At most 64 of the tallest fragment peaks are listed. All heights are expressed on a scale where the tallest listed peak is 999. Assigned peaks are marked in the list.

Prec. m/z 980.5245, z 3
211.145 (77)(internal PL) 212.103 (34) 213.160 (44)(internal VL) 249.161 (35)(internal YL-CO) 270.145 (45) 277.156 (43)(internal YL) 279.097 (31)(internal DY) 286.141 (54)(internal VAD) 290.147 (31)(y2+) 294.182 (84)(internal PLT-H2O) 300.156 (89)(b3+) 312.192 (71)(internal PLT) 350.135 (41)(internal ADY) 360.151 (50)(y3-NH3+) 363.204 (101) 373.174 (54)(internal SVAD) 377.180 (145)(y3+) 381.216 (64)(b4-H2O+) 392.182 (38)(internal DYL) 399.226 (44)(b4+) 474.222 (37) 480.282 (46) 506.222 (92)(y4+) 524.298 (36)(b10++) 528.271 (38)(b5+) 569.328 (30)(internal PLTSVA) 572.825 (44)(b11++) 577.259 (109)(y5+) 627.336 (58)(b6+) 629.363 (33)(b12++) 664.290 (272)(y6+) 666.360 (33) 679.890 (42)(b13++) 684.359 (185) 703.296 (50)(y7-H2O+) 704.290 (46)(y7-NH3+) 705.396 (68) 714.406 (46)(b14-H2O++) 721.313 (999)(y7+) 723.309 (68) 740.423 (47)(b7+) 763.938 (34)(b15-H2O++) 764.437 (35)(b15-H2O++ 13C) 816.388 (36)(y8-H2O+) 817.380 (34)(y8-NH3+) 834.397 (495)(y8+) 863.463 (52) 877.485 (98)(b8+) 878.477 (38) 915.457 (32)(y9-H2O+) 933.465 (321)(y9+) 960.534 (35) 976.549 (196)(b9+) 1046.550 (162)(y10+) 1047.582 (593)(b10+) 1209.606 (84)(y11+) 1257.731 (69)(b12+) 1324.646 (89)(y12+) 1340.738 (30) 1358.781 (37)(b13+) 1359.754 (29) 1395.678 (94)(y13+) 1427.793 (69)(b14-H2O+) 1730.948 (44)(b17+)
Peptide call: ALDVEVLHVAPLTSVADYLVLGSAESDR (almost certain, 99%)
Calculated mass: 2938.5288 Da; Bonds covered: 23 of 27; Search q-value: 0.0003; Protein: Ribosomal silencing factor RsfS (rsfS, A0A0K2G977); Residues: 12-39; Taxon: Nitrospira moscoviensis; Precursor neutral mass: 2938.552 Da; Order taken from the database: A1-D3, S14-V15, D27-R28

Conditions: Sample from Nitrospira moscoviensis. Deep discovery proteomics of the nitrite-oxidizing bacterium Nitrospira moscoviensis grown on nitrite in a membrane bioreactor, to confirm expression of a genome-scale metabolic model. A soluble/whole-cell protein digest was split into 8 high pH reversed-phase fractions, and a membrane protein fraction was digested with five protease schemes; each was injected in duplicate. The protein sample was treated with trypsin for digestion. Instrument = Q Exactive.